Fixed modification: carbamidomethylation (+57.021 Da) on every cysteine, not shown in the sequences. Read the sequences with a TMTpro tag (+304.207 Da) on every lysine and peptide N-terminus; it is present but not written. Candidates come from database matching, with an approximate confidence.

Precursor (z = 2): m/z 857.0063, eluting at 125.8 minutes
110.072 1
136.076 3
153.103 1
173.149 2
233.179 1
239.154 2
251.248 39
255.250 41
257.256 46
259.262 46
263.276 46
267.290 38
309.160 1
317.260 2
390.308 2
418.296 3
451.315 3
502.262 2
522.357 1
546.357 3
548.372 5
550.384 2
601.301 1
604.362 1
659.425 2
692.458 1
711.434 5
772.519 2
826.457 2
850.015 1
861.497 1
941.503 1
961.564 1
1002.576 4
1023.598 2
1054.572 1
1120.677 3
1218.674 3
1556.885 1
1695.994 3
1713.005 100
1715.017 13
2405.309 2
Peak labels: 451.315 = y1+; 548.372 = y2+; 711.434 = y3+; 826.457 = y4+; 941.503 = y5+; 1054.572 = y6+; 418.296 = b1+; 546.357 = b2+; 772.519 = b4+; 1002.576 = b6+; 390.308 = a1+; 1713.005 = precursor+; 136.076 = Y immonium
Peptide: IQLLDDYPK [0.90]
Elemental formula: C67[13C]14H131N13[15N]4O22
Monoisotopic mass: 1712.0006 Da
Precursor error: -1.5 ppm
Cleavages seen: 8 of 8
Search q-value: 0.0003
Precursor neutral mass: 1711.998 Da
Peptide ends: one end was not made by the enzyme
Order not shown by the fragments: none

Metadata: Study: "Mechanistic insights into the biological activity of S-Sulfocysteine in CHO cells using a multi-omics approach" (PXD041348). The origin of the sample is Cricetulus griseus. The sample: run type: fraction series; strain: CHO-K1 GS; material: cells; extract: tryptic peptides, high pH reversed-phase fraction; fraction: fraction 3. Protease used: trypsin. The instrument was timsTOF Pro.